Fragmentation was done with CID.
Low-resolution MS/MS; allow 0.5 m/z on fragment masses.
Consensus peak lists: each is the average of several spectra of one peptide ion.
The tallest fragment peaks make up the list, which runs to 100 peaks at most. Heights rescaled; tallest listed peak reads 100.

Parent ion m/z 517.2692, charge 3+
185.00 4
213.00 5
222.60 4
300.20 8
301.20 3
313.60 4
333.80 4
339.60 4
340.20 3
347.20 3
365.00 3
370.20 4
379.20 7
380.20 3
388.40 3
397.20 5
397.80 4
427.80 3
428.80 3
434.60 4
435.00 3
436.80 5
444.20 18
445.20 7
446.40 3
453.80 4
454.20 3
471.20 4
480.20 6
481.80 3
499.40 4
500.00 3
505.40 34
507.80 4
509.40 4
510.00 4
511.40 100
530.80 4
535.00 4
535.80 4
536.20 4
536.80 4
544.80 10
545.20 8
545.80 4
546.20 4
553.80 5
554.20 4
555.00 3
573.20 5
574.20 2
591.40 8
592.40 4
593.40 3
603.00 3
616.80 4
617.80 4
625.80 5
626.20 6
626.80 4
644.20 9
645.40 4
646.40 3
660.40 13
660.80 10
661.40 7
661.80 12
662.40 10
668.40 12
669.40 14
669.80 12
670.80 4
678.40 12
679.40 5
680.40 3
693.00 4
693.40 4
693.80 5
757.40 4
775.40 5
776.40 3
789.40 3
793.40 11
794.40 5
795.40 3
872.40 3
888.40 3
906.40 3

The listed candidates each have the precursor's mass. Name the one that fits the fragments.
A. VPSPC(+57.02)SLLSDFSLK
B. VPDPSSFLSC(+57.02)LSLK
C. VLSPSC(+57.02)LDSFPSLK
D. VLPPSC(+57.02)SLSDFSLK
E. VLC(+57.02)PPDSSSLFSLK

VLSPSC(+57.02)LDSFPSLK, candidate C.

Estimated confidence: high, 99%
Interpreted peaks: 347.20 y3; 444.20 y4; 591.40 y5; 678.40 y6; 793.40 y7; 906.40 y8; 669.40 y12^2+; 300.20 b3; 644.20 b6; 757.40 b7; 872.40 b8; 544.80 b10-H2O^2+; 660.40 y6-H2O or y12-H2O^2+; 511.40 parent-H2O^3+; 445.20 y4 13C; 592.40 y5 13C; 679.40 y6 13C; 794.40 y7 13C